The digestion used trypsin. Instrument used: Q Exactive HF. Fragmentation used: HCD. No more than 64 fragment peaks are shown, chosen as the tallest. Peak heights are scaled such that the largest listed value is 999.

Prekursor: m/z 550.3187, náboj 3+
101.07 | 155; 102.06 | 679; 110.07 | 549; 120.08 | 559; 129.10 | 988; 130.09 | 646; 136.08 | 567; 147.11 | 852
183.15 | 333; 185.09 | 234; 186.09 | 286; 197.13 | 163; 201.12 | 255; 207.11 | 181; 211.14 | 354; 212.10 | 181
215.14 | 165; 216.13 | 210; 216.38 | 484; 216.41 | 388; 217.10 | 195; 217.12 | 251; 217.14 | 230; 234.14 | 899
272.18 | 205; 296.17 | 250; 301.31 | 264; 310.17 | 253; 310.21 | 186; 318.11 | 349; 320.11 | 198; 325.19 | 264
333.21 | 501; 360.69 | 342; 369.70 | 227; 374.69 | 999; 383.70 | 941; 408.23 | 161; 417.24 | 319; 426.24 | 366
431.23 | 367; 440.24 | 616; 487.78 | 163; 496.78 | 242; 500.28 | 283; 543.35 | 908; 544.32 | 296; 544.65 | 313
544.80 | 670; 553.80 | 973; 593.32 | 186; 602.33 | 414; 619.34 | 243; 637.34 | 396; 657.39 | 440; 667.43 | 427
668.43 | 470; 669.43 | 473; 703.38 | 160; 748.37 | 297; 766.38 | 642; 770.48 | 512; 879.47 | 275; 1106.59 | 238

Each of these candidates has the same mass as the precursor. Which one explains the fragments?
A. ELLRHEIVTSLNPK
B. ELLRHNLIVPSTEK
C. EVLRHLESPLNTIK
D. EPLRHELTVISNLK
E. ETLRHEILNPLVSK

E, ETLRHEILNPLVSK. In terms of matched b and y ions, the counts are 1 for A, 1 for B, 1 for C, 1 for D and 17 for E.

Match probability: 0.99
Peak identities:
102.06: a1
110.07: Imm-H
129.10: y1-H2O
130.09: y1-NH3
147.11: y1
183.15: int(PL-CO)
211.14: int(PL)
212.10: int(NP)
215.14: y4-NH3++
216.13: y2-H2O
217.12: y2-NH3
234.14: y2
272.18: y5++
310.17: b5-H2O++
310.21: int(PLV)
325.19: int(LNP)
333.21: y3
374.69: b6-H2O++
383.70: b6++
431.23: b7-H2O++
440.24: b7++
487.78: b8-H2O++
496.78: b8++
500.28: b4
543.35: y5
544.80: b9-H2O++
553.80: b9++
602.33: b10++
619.34: b5-H2O
637.34: b5
657.39: y6
748.37: b6-H2O
766.38: b6
770.48: y7
879.47: b7
1106.59: b9